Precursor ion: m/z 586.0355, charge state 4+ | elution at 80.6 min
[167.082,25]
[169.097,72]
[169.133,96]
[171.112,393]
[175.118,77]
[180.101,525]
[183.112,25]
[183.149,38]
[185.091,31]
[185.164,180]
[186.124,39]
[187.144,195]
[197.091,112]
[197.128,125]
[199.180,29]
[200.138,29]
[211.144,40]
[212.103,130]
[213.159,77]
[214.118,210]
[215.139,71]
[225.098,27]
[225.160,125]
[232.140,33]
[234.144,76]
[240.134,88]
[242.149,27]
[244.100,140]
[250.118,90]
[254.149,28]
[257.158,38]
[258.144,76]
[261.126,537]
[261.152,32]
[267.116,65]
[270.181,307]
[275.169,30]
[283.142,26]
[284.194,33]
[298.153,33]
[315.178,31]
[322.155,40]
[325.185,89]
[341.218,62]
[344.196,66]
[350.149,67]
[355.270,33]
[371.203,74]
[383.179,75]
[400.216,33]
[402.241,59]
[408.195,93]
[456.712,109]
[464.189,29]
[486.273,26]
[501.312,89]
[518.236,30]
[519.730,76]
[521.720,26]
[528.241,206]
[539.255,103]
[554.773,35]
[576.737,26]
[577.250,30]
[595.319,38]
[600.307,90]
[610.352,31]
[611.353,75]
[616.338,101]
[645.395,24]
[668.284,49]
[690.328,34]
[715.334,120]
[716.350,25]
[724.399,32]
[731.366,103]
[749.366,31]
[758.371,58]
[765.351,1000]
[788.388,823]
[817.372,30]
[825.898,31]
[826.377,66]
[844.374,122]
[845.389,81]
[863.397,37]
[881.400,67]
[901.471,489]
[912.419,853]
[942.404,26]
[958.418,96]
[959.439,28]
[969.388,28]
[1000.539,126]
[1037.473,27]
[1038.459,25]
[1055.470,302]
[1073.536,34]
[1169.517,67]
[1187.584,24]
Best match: VNYWKPSSPLNPNEDTQHSK - confident
Chemical formula: C103H153N29O34; Theoretical neutral mass: 2340.1135 Da; Mass error: -0.2 ppm; Bonds covered: 10 of 19; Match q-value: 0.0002; From protein: ERAD-associated E3 ubiquitin-protein ligase component HRD3 (HRD3, Q05787); Location: 690-709; Protein's organism: Saccharomyces cerevisiae; Stretches of unproven order: V1-N2, Y3-S8, P9-L10, T16-Q17, S19-K20
Identified fragments: 234.144 is y2; 371.203 is y3; 600.307 is y5; 715.334 is y6; 844.374 is y7; 958.418 is y8; 1055.470 is y9; 528.241 is y9^2; 1169.517 is y10; 690.328 is y12^2; 214.118 is b2; 519.730 is y9-17^2; 817.372 is y15-17^2; 197.091 is b2-17; 186.124 is a2
Further peaks fit a co-eluting peptide: LM(+15.99)FPEGSGYR (2+, m/z 586.77): 175.118 is y1; 261.126 is b2; 408.195 is b3; 539.255 is y5; 765.351 is y7; 912.419 is y8

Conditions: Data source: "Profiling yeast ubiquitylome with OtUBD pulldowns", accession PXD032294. Species: Saccharomyces cerevisiae. Recorded for this sample: material: whole cell lysate, affinity pulldown eluate; medium: YPD; time: mid-exponential phase. Proteins were cut into peptides with trypsin. Instrument | Q Exactive.